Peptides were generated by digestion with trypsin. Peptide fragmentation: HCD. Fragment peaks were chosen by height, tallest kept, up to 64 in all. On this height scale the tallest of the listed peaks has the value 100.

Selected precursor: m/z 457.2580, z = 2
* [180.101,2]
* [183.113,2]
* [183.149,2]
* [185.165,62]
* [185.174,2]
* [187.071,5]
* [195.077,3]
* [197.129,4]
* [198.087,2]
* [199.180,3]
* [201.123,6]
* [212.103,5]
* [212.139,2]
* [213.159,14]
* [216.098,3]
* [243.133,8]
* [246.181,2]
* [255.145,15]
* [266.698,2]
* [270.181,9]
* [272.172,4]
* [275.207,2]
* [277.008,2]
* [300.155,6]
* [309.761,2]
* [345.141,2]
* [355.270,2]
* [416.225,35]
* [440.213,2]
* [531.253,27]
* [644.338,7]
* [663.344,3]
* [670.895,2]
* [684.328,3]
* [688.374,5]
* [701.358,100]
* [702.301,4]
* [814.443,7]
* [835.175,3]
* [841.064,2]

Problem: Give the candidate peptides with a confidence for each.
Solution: VIGIN[Deamidated]GSPR
Match probability: 0.99
Not ruled out: none

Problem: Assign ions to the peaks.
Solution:
* 701.358 = y7
* 185.165 = a2
* 416.225 = y4
* 531.253 = y5
* 255.145 = y2-NH3
* 213.159 = b2
* 270.181 = b3
* 814.443 = y8
* 644.338 = y6
* 272.172 = y2
* 684.328 = y7-NH3

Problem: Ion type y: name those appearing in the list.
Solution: y2, y4, y5, y6, y7 and y8.

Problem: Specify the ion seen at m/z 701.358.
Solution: m/z: 701.358 | Ion: y7 | Description: the last 7 residues (GINGSPR), charge 1+

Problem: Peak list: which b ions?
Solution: b2 and b3.

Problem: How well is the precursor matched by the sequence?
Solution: The deviation from the calculated m/z of 457.2587 is -1.6 ppm.